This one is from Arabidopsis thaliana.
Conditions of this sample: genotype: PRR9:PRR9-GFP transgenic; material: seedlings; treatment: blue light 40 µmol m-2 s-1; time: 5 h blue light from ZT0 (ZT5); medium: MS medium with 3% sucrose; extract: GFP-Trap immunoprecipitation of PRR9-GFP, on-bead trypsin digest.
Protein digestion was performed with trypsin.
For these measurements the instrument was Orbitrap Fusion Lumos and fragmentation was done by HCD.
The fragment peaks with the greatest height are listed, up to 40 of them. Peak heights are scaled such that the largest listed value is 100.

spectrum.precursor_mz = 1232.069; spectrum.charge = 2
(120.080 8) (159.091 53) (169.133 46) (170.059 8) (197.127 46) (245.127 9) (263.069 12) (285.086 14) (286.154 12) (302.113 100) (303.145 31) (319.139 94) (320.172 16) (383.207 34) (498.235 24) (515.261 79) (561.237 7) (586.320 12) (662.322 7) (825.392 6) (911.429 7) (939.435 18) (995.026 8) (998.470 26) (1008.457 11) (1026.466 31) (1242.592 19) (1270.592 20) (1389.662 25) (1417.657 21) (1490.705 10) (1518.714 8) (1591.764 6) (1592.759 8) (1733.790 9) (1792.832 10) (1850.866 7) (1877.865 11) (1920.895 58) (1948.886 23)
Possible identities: {"YRPASSYNSPFFTTNSGAPVWN": "firm, 99%"}
PTMs: none | Elemental formula: C113H155N29O34 | Theoretical neutral mass: 2462.1291 Da | Share of listed intensity explained: 90% | Backbone bonds with an ion: 12 of 21 | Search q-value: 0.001 | Neutral mass: 2462.123 Da
Peak assignments:
F immonium 120.080
W immonium 159.091
internal PV-CO 169.133
internal PV 197.127
internal PF 245.127
internal VW 286.154
y2-NH3 302.113
b2-NH3 303.145
y2 319.139
b2 320.172
internal PVW 383.207
y4-NH3 498.235
y4 515.261
b6 662.322
b7 825.392
b8 939.435
a9 998.470
b9-H2O 1008.457
b9 1026.466
a11 1242.592
b11 1270.592
a12 1389.662
b12 1417.657
a13 1490.705
b13 1518.714
b15 1733.790
b17 1877.865
a18 1920.895
b18 1948.886